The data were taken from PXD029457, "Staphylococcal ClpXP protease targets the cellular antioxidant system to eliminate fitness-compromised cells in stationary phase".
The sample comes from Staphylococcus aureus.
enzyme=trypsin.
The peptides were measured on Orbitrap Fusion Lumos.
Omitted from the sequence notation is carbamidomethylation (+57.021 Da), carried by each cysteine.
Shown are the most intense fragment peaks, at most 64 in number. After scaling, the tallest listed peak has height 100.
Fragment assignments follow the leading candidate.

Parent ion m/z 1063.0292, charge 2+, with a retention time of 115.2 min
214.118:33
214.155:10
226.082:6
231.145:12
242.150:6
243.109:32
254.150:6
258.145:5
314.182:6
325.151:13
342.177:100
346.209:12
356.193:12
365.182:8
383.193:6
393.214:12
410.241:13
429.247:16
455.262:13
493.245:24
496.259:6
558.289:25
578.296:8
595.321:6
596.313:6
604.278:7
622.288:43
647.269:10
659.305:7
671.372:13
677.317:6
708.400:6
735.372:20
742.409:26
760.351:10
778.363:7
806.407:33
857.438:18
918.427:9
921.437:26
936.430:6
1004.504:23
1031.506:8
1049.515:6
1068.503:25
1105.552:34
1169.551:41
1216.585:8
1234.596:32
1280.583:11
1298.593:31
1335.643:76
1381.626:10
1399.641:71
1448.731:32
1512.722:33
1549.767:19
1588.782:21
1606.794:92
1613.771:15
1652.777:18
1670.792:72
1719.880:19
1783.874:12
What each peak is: {"214.12": "b2", "214.16": "QI-CO internal", "242.15": "QI internal", "243.11": "NQ internal", "258.15": "y2-NH3", "314.18": "a3", "325.15": "b3-NH3", "342.18": "b3", "346.21": "y3", "356.19": "NQI internal", "429.25": "y4-CH4SO", "455.26": "b4", "493.25": "y4", "558.29": "y5-CH4SO", "595.32": "b6-H2O", "604.28": "y5-H2O", "622.29": "y5", "671.37": "y6-CH4SO", "708.40": "b7-H2O", "735.37": "y6", "742.41": "y7-CH4SO", "806.41": "y7", "857.44": "y8-CH4SO", "921.44": "y8", "1004.50": "y9-CH4SO", "1068.50": "y9", "1105.55": "y10-CH4SO", "1169.55": "y10", "1234.60": "y11-CH4SO", "1280.58": "y11-H2O", "1298.59": "y11", "1335.64": "y12-CH4SO", "1381.63": "y12-H2O", "1399.64": "y12", "1448.73": "y13-CH4SO", "1512.72": "y13", "1549.77": "y14-CH4SO", "1606.79": "y15-CH4SO", "1613.77": "y14", "1652.78": "y15-H2O", "1670.79": "y15", "1719.88": "y16-CH4SO", "1783.87": "y16"}
Peptide call: VNQIGTLTETFDAIEM(ox)AQK
Confidence: almost certain, 99%
Calculated mass: 2124.0409 Da
Explained intensity: 87%
Bonds covered: 15 of 18
From protein: Enolase (eno, O69174)
Protein positions: 344-362
Species: Staphylococcus aureus
Precursor neutral mass: 2124.044 Da
Order not shown by the fragments: V1-N2, A17-K19